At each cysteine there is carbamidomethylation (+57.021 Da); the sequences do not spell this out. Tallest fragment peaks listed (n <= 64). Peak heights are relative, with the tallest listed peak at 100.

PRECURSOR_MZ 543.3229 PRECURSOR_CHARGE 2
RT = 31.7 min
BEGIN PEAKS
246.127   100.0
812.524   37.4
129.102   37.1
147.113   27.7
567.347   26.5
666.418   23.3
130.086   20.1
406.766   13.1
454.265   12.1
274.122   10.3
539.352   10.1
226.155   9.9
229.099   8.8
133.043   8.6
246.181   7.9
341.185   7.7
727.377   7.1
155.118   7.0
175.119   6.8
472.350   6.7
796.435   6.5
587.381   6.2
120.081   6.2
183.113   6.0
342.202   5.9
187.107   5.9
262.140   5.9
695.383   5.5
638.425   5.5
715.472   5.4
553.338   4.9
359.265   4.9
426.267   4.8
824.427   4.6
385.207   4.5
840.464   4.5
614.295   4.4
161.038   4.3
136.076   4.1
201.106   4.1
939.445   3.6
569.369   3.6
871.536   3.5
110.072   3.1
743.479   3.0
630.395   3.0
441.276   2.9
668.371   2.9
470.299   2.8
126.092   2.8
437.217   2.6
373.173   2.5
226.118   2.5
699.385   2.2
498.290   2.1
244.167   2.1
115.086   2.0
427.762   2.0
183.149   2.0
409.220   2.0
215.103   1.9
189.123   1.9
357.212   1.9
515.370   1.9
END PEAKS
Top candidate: CLPKDILVK, very high
Mods: only the fixed ones | Theoretical neutral mass: 1084.6315 Da | Error: -0.2 ppm | Bonds covered: 7 of 8 | Neutral mass: 1084.631 Da | Order not shown by the fragments: C1-L2
Labelled peaks: 129.102 [y1-H2O], 130.086 [y1-NH3], 133.043 [a1], 147.113 [y1], 226.155 [int(PK)], 246.127 [a2], 246.181 [y2], 274.122 [b2], 342.202 [int(DIL)], 357.212 [int(KDI)], 359.265 [y3], 406.766 [y7++], 454.265 [int(LPKD)], 470.299 [int(KDIL)], 472.350 [y4], 567.347 [int(PKDIL)], 569.369 [y5-H2O], 587.381 [y5], 614.295 [b5], 666.418 [int(PKDILV)], 699.385 [a6], 715.472 [y6], 727.377 [b6], 812.524 [y7], 840.464 [b7]

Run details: Fragmentation type: HCD. The peptides are synthetic standards.